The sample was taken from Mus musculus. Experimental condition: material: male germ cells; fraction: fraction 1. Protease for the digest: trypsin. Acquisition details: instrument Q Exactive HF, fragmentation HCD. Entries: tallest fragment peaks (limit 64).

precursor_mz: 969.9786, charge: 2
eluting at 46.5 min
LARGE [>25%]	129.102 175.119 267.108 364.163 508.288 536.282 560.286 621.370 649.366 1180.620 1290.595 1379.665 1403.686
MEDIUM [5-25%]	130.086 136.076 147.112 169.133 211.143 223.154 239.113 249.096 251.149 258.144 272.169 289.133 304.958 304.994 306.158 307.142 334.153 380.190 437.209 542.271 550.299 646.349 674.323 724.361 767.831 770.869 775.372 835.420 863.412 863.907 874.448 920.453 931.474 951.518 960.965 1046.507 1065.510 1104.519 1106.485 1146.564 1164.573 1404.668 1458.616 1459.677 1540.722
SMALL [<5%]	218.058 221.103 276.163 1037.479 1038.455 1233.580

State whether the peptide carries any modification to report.
Yes. Modification entry: carbamidomethylation on C17.

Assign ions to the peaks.
mz,ion
147.112,y1
307.142,y2
364.163,y3
560.286,y5
674.323,y6
775.372,y7
874.448,y8
1104.519,y10
1233.580,y11
1290.595,y12
1403.686,y13
1540.722,y14
770.869,y14^2+
920.453,y17^2+
536.282,b5
649.366,b6
835.420,b8
1065.510,b10
1164.573,b11
1379.665,b13
130.086,y1-NH3
289.133,y2-H2O
1146.564,b11-H2O
1459.677,b14-NH3
129.102,a2
508.288,a5
621.370,a6
960.965,prec-H2O^2+
218.058,internal GC[+57.0215]
223.154,internal HI-CO
239.113,internal EH-CO
249.096,internal EH-H2O
251.149,internal HI
267.108,internal EH
380.190,internal IEH

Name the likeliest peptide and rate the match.
VGIEHIGETEVTNPVGC[+57.0215]K
Assignment confidence: high, 99%